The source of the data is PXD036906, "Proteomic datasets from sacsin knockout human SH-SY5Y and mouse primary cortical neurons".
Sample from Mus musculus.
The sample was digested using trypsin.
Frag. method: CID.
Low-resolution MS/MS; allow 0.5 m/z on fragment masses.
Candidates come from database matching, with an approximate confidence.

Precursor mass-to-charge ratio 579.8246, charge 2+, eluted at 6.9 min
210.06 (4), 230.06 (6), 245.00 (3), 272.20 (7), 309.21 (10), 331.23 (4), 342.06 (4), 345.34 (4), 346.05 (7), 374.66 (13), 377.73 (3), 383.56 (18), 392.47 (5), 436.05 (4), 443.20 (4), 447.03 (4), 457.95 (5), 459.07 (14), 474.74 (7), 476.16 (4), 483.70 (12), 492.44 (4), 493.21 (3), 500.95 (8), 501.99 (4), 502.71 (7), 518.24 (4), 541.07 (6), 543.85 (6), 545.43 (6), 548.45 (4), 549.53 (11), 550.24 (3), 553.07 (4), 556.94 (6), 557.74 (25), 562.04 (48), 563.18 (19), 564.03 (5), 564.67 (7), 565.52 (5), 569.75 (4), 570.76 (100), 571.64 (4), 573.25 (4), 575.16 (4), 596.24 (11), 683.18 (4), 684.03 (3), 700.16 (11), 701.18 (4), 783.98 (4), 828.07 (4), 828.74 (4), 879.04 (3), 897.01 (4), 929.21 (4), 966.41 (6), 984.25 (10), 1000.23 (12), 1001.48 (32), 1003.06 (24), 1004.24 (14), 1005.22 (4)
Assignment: (+229.16)-TQHSTLSR
Posterior probability: 0.99
Backbone bonds with an ion: 4 of 7 | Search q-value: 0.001 | Precursor neutral mass: 1157.635 Da
Peak assignments:
ion	m/z
parent-18^2	570.76
y5	563.18
b5-18^2	383.56
b2	459.07
b7-18^2	483.70
b3	596.24
y6	700.16
b7	984.25
b7-18	966.41
y5+i	564.03
y6+i	701.18
y4	476.16
y2-17	245.00